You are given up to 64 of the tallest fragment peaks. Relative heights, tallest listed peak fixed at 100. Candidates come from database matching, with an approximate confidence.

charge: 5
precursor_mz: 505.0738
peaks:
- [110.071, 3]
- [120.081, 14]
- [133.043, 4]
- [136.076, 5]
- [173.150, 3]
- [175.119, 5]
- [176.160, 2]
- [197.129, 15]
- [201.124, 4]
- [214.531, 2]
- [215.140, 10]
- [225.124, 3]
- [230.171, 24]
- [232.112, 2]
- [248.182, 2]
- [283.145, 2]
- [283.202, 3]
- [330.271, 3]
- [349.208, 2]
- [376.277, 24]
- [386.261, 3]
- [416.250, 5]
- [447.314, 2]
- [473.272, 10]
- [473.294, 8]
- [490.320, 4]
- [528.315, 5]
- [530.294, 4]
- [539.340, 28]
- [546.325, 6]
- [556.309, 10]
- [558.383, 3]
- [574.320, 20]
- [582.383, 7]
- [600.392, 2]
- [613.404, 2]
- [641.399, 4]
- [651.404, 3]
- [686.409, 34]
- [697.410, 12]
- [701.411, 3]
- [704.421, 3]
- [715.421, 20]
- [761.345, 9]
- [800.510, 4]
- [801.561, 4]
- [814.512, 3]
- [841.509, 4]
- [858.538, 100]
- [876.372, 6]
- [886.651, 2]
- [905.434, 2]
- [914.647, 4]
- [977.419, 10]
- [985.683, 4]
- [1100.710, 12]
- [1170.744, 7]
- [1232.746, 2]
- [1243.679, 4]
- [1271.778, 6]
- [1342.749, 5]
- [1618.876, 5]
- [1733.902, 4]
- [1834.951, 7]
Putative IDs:
1) (tmt)-WGTLTDC(cam)VVMRDPQTK(tmt)R | 0.99
PTMs: a TMT 6/10/11-plex tag on the N-terminus, carbamidomethylation on C7 and a TMT 6/10/11-plex tag on K16 | Explained intensity: 40% | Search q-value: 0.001 | Residues whose order the peaks leave open: C7-D12, P13-K16
Labelled peaks:
ion	m/z
y1	175.12
y5	858.54
y11	1618.88
y12	1733.90
y13	1834.95
b1	416.25
b2	473.27
b3	574.32
y5-NH3	841.51
y8-NH3	1243.68
y9-NH3	1342.75
b3-H2O	556.31
a3	546.33
immonium C(cam)	133.04
intact tag	230.17

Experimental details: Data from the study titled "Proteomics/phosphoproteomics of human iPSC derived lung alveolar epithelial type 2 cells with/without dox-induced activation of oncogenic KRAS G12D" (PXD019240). The sample was taken from Homo sapiens. Sample details: strain: iPSC line with NKX2-1 GFP and SFTPC tdTomato reporters; material: iPSC-derived alveolar epithelial type 2 cells; genotype: doxycycline-inducible KRAS G12D in AAVS1; extract: whole proteome; tmt mix: doxycycline vs vehicle. The proteins had been digested by trypsin. MS/MS acquired on Q Exactive HF-X. These are deconvoluted peaks, so an ion of higher charge, the precursor included, can appear at its 1+ m/z.